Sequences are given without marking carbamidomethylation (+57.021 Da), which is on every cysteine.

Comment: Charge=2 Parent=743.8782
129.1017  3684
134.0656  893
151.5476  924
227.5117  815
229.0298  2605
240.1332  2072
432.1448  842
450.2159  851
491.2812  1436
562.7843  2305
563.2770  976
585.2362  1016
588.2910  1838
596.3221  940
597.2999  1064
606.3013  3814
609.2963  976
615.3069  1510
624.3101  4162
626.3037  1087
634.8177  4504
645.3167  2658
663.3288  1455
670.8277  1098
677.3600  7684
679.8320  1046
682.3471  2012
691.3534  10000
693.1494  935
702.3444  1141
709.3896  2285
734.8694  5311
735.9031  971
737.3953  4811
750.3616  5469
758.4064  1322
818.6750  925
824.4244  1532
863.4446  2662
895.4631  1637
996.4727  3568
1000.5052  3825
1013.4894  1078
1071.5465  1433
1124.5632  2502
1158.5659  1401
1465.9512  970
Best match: KEASAHISGDKSGLS 99%
Modified residues: none
Elemental formula: C61H103N19O24
Calculated monoisotopic mass: 1485.7423 Da
Precursor mass error: -0.3 ppm
Explained intensity: 69%
Bonds covered: 13 of 14
Observed mass: 1485.742 Da
Residues the ladder does not order: S12-G13
Ions assigned: 691.3534 [b14(2+)]; 750.3616 [y8]; 734.8694 [p-H2O(2+)]; 737.3953 [b7]; 634.8177 [b13(2+)]; 624.3101 [b6]; 1000.5052 [y10]; 606.3013 [y6]; 996.4727 [b10]; 863.4446 [y9]; 645.3167 [y7-H2O]; 1124.5632 [b11]; 562.7843 [b11(2+)]; 240.1332 [b2-H2O]; 682.3471 [b14-H2O(2+)]; 588.2910 [y6-H2O]; 824.4244 [b8]; 615.3069 [y13(2+)]; 663.3288 [y7]; 491.2812 [y5]; 1071.5465 [y11]; 1158.5659 [y12]; 670.8277 [y14-H2O(2+)]; 626.3037 [b13-NH3(2+)]; 597.2999 [b12-H2O(2+)]; 679.8320 [y14(2+)]

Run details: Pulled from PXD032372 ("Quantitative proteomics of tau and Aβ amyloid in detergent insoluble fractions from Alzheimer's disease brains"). The sample material stems from Homo sapiens. Recorded for this sample: material: frontal cortex; clinical group: Alzheimer's disease. Protease: Lys-N. Acquisition details: instrument Orbitrap Eclipse, fragmentation HCD.